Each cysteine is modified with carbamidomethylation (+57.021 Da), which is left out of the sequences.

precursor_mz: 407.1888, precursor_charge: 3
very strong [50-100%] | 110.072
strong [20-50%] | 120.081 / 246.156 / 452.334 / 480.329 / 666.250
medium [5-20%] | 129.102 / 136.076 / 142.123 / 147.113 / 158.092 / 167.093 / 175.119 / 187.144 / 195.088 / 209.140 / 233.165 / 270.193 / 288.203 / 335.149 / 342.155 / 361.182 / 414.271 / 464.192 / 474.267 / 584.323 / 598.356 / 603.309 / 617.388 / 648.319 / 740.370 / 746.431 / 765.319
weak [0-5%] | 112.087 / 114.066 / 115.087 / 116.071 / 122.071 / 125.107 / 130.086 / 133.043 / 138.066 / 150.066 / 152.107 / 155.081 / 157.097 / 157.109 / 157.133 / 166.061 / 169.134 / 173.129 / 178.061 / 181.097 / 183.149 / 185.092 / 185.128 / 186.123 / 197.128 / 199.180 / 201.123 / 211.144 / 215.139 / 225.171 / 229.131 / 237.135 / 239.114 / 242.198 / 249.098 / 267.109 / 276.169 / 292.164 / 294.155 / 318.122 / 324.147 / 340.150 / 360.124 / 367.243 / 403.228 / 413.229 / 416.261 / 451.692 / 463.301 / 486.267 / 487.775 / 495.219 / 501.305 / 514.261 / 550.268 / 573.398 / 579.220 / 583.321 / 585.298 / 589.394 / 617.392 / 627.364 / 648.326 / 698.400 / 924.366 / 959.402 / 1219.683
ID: LFGHVSDECR
Chance of being right: 0.99
PTMs: only the fixed ones
Formula: C51H78N16O17S
Error: -0.5 ppm
Intensity explained: 36%
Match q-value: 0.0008
Order not fixed by the main ion series: L1-F2
Assignments: 110.072 (Imm-H), 120.081 (Imm-F), 666.250 (y5), 765.319 (y6), 175.119 (y1), 342.155 (FGH internal), 335.149 (y2), 464.192 (y3), 158.092 (y1-17), 233.165 (a2), 112.087 (Imm-R-17), 157.109 (y1-18), 451.692 (y7^2+), 318.122 (y2-17), 579.220 (y4), 294.155 (GHV internal), 133.043 (Imm-C(cam)), 959.402 (y8)

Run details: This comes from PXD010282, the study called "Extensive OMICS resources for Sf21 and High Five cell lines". The study covers Spodoptera frugiperda and Trichoplusia ni. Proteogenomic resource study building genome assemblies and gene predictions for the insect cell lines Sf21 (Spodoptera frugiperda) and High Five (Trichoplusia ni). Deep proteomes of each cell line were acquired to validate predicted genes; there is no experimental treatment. Sample conditions: strain: Sf21; material: cells; extract: tryptic peptides, high pH reversed-phase prefractionated; method: MaxQuant Andromeda peak list, HCD FTMS. Digest: trypsin. The peak lists were processed by MaxQuant, which moves fragments of known charge to their 1+ m/z.